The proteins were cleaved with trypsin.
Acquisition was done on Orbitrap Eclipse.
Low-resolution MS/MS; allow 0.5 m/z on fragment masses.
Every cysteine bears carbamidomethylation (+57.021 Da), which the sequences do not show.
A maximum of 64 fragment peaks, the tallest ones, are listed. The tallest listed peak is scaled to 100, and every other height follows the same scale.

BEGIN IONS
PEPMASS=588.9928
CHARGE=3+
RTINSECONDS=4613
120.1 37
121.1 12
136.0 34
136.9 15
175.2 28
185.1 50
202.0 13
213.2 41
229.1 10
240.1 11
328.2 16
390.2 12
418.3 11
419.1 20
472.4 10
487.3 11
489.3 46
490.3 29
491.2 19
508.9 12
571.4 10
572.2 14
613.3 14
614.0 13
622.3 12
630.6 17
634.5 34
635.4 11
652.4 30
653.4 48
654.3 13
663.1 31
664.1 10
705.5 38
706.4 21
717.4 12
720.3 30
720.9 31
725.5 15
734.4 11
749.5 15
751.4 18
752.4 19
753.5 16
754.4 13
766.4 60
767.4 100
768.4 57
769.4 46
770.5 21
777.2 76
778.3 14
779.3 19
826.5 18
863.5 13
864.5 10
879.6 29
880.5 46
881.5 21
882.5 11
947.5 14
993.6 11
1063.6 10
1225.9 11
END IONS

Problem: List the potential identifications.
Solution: IVIDVYDNKAFAALGR (99%)

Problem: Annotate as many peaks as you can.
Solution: 120.1 Imm-F, 136.0 Imm-Y, 175.2 y(1), 185.1 a(2), 213.2 b(2), 487.3 y(5), 613.3 y(11)^2+, 634.5 y(6), 635.4 y(6) M+1, 663.1 y(12)^2+, 705.5 y(7), 706.4 y(7) M+1, 720.3 y(13)^2+, 767.4 b(14)^2+, 777.2 y(14)^2+, 826.5 y(15)^2+, 947.5 y(9), 1225.9 y(11)

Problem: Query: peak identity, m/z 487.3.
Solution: The m/z 487.3 peak is y(5), meaning the last 5 residues (AALGR), charge 1+.